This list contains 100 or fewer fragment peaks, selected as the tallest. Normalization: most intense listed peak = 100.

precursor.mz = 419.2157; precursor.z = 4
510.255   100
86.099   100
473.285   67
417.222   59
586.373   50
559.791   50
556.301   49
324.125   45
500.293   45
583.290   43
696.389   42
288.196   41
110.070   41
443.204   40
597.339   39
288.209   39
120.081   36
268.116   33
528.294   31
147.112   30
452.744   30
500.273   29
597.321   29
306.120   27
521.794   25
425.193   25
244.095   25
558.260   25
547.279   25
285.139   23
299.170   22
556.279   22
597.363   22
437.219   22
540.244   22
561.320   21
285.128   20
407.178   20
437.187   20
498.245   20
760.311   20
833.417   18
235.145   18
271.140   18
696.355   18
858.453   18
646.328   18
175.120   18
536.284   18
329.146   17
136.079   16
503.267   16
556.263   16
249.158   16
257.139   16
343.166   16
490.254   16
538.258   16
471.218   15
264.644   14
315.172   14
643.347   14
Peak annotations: {"147.112": "y1 +K", "583.290": "y4 +YC(+57.02)L", "833.417": "y6 +HL", "417.222": "y6^2", "452.744": "y7^2 +A", "510.255": "y8^2 +D", "559.791": "y9^2 +V", "285.139": "b2 +FH", "443.204": "b4 +TG", "556.279": "b5 +L", "425.193": "b4-H2O", "257.139": "a2", "528.294": "a5", "437.187": "internal LYC(+57.02)", "86.099": "imm(L/I)", "110.070": "imm(H)", "120.081": "imm(F)", "136.079": "imm(Y)"}
Proposed sequence: FHTGLVDAHLYC(+57.02)LK
Match probability: 0.99
PTMs: carbamidomethylation on C12
Chemical formula: C77H116N20O20S
Precursor error: -3.5 ppm
Explained intensity: 38%
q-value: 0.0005
Species: Homo sapiens
Observed mass: 1672.834 Da
Order not fixed by the main ion series: F1-H2, T3-G4, H9-L10, Y11-L13

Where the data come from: Species of origin: Homo sapiens. Experimental condition: material: induced pluripotent stem cells; strain: 32R1-P32. Digestion of the proteins employed trypsin. MS instrument: TripleTOF 5600.